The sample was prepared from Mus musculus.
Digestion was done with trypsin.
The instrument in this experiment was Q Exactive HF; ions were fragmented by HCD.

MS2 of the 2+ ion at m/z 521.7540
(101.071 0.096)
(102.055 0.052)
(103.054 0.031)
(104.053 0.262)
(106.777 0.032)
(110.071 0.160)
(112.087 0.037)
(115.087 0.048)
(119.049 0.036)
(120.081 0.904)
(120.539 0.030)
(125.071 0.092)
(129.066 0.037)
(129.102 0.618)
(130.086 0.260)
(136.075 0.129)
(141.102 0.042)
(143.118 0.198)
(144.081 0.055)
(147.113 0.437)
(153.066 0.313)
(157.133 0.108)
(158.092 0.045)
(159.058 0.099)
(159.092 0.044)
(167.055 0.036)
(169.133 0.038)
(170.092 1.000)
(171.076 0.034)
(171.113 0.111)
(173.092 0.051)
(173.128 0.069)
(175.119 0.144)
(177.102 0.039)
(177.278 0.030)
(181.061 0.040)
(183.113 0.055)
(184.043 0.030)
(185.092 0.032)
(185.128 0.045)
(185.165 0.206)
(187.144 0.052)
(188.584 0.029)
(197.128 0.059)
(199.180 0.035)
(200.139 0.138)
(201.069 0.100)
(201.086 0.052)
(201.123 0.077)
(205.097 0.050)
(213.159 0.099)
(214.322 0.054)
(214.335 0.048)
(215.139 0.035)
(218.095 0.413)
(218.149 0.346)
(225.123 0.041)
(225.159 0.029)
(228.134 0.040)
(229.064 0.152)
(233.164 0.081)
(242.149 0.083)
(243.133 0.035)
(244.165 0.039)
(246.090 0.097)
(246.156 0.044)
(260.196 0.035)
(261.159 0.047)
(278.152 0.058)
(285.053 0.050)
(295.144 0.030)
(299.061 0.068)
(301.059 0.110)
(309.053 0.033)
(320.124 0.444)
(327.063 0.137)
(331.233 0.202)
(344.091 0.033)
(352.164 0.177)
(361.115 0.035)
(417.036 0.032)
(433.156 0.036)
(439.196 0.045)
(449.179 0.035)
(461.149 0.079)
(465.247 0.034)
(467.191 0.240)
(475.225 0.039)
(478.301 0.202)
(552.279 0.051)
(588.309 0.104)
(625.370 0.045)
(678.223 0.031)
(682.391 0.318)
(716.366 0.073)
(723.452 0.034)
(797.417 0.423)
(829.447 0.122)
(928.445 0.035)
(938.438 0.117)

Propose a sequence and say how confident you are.
NMDGFFIAK
Assignment confidence: 0.99

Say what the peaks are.
  147.11 y1+
  218.15 y2+
  331.23 y3+
  478.30 y4+
  625.37 y5+
  682.39 y6+
  797.42 y7+
  246.09 b2+
  361.12 b3+
  129.10 y1-H2O+
  130.09 y1-NH3+
  200.14 y2-H2O+
  201.12 y2-NH3+
  229.06 b2-NH3+
  344.09 b3-NH3+
  218.10 a2+
  320.12 internal DGF
  352.16 internal GFF
  465.25 internal GFFI
  467.19 internal DGFF
  104.05 immonium M
  120.08 immonium F

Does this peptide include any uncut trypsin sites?
There are none.